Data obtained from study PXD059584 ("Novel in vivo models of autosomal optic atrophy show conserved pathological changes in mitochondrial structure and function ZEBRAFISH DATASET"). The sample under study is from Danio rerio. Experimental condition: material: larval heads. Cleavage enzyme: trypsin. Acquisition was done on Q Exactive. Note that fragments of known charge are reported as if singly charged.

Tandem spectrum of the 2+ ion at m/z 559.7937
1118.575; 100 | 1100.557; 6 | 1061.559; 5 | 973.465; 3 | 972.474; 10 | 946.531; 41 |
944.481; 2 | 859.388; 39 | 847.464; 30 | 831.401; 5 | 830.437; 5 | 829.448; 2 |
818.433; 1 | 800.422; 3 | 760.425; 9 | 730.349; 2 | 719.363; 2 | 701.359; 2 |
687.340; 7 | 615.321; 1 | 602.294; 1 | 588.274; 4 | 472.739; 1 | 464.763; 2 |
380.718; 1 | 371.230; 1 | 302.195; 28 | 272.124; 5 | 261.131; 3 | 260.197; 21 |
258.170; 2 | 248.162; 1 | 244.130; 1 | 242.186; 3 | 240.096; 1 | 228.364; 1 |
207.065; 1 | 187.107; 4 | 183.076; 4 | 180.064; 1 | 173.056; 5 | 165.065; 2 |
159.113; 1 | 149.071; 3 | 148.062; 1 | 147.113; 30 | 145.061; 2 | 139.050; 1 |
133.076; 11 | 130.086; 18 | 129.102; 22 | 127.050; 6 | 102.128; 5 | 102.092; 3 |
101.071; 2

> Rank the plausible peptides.
GDVSSRQELK (prob. 0.99)

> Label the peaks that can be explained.
101.07,Q immonium
129.10,y1-H2O
130.09,y1-NH3
145.06,a2
147.11,y1
159.11,int VS-CO
173.06,b2
187.11,int VS
242.19,y2-H2O
244.13,a3
260.20,y2
272.12,b3
371.23,y3-H2O
380.72,y6++
464.76,y8-H2O++
602.29,b6
730.35,b7
760.43,y6
829.45,y7-H2O
830.44,y7-NH3
831.40,a8
847.46,y7
859.39,b8
944.48,a9
946.53,y8
972.47,b9
1061.56,y9
1118.58,p

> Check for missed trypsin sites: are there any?
Uncut after R6; total 1.